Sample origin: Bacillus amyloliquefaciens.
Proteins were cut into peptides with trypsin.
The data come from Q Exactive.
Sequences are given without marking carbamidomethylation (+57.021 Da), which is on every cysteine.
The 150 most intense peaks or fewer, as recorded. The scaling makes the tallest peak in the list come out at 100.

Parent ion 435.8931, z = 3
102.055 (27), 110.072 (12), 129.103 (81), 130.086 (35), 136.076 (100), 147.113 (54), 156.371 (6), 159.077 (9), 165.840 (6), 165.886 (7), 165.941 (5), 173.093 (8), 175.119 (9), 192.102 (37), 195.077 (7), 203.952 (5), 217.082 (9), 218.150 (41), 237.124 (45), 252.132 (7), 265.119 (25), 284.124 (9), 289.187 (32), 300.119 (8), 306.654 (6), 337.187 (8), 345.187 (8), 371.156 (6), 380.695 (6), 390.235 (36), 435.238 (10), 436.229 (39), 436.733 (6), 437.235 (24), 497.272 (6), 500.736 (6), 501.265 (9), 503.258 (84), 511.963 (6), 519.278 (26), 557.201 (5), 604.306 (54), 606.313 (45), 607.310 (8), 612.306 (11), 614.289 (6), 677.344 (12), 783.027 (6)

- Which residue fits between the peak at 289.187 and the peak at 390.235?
  The residue mass of threonine (T) is 101.048, which matches the gap of 101.048.

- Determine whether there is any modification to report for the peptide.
  No, none to report.

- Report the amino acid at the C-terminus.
  K, lysine.

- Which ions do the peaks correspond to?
  y1 +K: 147.113
y2 +A: 218.150
y3 +A: 289.187
y4 +T: 390.235
y5 +E: 519.278
y6 +S: 606.313
y7 +A: 677.344
b2++ +KK: 129.103
y1-NH3: 130.086
y5-H2O: 501.265
b4-NH3: 497.272
b5-NH3: 612.306
b5-NH3++: 306.654
b9-NH3++: 500.736
int AS: 159.077
int TA: 173.093
int SE: 217.082
imm. E: 102.055

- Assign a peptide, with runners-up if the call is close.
  KKQEDASETAAK (prob. 0.99)

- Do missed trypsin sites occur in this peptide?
  No cut occurred after K1 and K2, so the count is 2.

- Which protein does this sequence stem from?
  Protein LiaH (BKP66_09305, A0AAP7N7N9), residues 58 to 69 (shared; other genes: 1).

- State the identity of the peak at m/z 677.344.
  Peak at m/z 677.344, assigned y7: the last 7 residues (ASETAAK), charge 1+.

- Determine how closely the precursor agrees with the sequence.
  The calculated m/z is 435.8930, so the error is +0.2 ppm.